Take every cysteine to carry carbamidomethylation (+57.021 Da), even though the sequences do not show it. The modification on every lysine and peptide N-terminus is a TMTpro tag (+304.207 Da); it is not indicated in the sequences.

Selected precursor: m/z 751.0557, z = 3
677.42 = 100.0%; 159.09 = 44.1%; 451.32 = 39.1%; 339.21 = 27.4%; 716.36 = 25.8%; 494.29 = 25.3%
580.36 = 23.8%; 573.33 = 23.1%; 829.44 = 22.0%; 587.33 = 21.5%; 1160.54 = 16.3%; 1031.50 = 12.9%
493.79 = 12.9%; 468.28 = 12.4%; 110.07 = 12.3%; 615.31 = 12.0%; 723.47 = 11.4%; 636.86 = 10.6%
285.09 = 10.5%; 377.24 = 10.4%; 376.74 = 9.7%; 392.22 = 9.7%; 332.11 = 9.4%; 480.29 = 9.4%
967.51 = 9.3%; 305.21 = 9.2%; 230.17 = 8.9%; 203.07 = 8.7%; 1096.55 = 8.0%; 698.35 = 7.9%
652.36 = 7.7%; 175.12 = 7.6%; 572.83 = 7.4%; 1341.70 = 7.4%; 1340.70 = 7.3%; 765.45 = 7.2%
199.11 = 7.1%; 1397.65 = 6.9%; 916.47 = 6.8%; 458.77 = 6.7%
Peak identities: 451.32 y1 +K, 580.36 y2 +E, 677.42 y3 +P, 339.21 y3++, 468.28 b1 +Y, 615.31 b2 +M(ox), 716.36 b3 +T, 829.44 b4 +I, 916.47 b5 +S, 1031.50 b6 +D, 1160.54 b7 +E, 652.36 b3-CH4SO, 698.35 b3-H2O, 765.45 b4-CH4SO, 967.51 b6-CH4SO, 1096.55 b7-CH4SO, 1397.65 b9-CH4SO, 203.07 internal SD, 332.11 internal SDE, 159.09 Imm-W, 305.21 whole tag
Interpretation: YM(ox)TISDEWDIPEK [secure, 99%]
PTMs: oxidation on M2; Calculated monoisotopic mass: 2250.1375 Da; Intensity explained: 66%; Bonds covered: 10 of 12; Protein's organism: Homo sapiens

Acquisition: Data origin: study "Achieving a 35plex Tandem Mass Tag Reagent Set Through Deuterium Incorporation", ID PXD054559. Sample organism: Homo sapiens. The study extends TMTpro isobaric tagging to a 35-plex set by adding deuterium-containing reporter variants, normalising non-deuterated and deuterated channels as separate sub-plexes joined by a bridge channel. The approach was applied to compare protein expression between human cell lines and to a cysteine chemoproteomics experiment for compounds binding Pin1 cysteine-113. Protein cleavage by trypsin. Fragmentation | HCD.